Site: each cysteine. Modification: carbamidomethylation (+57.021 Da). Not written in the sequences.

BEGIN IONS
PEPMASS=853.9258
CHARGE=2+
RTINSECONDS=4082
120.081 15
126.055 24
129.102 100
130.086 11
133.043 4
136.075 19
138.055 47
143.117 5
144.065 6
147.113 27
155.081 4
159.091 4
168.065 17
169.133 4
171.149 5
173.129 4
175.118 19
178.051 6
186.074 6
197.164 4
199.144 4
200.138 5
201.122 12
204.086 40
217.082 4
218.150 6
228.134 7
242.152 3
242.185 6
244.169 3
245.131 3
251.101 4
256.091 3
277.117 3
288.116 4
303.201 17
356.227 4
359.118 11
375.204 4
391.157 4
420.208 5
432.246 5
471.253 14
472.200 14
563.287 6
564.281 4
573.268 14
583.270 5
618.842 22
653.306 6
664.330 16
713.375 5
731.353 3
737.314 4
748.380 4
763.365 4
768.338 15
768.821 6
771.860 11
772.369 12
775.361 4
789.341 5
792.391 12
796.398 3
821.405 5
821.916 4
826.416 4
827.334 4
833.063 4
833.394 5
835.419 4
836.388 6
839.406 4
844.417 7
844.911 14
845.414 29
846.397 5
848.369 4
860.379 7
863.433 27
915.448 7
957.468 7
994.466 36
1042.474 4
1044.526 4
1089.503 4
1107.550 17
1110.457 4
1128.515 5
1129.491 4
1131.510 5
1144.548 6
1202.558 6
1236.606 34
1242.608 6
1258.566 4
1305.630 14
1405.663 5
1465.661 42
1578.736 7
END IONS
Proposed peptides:
1. KINDEIMAQTMEGVK	99%
Mods: none
Chemical formula: C71H123N19O25S2
Calculated monoisotopic mass: 1705.8379 Da
Explained intensity: 51%
Cleavages seen: 13 of 14
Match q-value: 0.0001
Order not fixed by the main ion series: G13-V14
Fragment assignments:
y1-H2O: 129.102
y13: 1465.661
y9: 994.466
y11: 1236.606
prec-NH3^2+: 845.414
y8: 863.433
y1: 147.113
y10: 1107.550
y3: 303.201
y6: 664.330
int(INDE): 472.200
prec-H2O^2+: 844.911
b4: 471.253
b14-NH3^2+: 772.369
y7: 792.391
int(NDE): 359.118
b14-H2O^2+: 771.860
y1-NH3: 130.086
y14: 1578.736
b7: 844.417
b8: 915.448
b2: 242.185
b10: 1144.548
y5: 563.287
b6: 713.375
y8-NH3: 846.397
b5-NH3: 583.270
y4: 432.246
b3: 356.227
b11-NH3: 1258.566
b10-NH3^2+: 564.281
y7-NH3: 775.361
b7-H2O: 826.416

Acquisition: The peptides come from proteins digested with trypsin.